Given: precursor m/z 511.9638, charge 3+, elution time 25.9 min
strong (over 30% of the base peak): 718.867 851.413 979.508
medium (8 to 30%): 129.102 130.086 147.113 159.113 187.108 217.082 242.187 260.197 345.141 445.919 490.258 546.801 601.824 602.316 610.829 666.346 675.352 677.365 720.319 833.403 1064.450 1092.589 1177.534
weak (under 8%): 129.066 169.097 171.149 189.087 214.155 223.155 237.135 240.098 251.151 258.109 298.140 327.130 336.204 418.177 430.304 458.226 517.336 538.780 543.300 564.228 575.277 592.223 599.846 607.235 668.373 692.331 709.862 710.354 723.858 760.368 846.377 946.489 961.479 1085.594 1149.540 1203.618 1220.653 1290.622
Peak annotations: y1 147.113, y2 260.197, y9 1085.594, y9²⁺ 543.300, y10²⁺ 599.846, y11²⁺ 668.373, y11³⁺ 445.919, b3 336.204, y1-H2O 129.102, y1-NH3 130.086, y2-H2O 242.187, a2 171.149
Best match: VVHIIQS(+27.99)REPSLK (very low); alternatively VVHIIQSREPS(+27.99)LK (very low)
Neutral mass: 1532.870 Da

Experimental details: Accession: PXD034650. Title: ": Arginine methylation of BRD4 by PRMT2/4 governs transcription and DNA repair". The analysed material came from Homo sapiens. The sample was digested using trypsin. Mass spectrometer Orbitrap Fusion Lumos, fragmentation HCD.